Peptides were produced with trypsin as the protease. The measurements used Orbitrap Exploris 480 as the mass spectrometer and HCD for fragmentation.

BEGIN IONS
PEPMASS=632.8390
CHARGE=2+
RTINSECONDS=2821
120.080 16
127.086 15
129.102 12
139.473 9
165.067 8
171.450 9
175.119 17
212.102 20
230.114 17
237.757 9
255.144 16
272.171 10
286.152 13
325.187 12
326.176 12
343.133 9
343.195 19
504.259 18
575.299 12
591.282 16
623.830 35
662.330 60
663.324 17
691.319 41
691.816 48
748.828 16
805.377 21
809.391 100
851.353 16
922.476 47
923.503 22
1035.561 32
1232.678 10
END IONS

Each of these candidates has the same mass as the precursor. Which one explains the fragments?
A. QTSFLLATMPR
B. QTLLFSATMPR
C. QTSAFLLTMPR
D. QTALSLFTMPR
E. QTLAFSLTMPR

B.

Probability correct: 99%
Peak labels:
175.119 y1 +R
272.171 y2 +P
504.259 y4 +TM
575.299 y5 +A
662.330 y6 +S
809.391 y7 +F
922.476 y8 +L
1035.561 y9 +L
230.114 b2 +QT
343.195 b3 +L
255.144 y2-17
212.102 b2-18
325.187 b3-18
326.176 b3-17
623.830 p-18^2
120.080 immonium F